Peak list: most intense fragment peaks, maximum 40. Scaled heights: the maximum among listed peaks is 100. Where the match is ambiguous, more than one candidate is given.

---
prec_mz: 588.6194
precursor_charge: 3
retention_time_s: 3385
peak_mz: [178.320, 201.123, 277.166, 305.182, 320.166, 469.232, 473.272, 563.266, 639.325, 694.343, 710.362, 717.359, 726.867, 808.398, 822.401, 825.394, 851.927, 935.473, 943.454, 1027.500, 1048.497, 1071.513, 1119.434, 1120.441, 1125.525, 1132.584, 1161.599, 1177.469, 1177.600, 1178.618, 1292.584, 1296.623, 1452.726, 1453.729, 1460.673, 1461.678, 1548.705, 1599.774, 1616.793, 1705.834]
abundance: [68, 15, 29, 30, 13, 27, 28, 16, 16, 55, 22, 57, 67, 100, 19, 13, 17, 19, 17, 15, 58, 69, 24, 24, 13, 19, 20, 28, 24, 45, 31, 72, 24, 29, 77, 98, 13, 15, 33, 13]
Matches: {"VTSAPM(+15.99)PEPQAPGRYF": "high"}
Modified residues: oxidation on M6; Elemental formula: C79H118N20O24S; Neutral mass: 1762.836 Da; Order not fixed by the main ion series: V1-T2, A4-P5, M6-P7, P12-G13
What each peak is: {"y5": 639.325, "y5^2+": 320.166, "y6": 710.362, "y8": 935.473, "z3": 469.232, "z6": 694.343, "z7": 822.401, "z9": 1048.497, "z11": 1292.584, "z13": 1460.673, "b2": 201.123, "b11": 1125.525, "c3": 305.182, "c5": 473.272, "c7": 717.359, "c9": 943.454, "c10": 1071.513, "c13": 1296.623, "c14": 1452.726, "c14^2+": 726.867, "c15^2+": 808.398, "z13+H": 1461.678, "z14+H": 1548.705, "c14 isotope": 1453.729}

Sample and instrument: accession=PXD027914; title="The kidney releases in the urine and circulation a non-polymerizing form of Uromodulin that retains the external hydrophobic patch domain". The sample was prepared from Homo sapiens. Recorded for this sample: method: Orbitrap Fusion Lumos, chymotrypsin digest, EThcD. The protease used was chymotrypsin. Ion dissociation was performed by EThcD.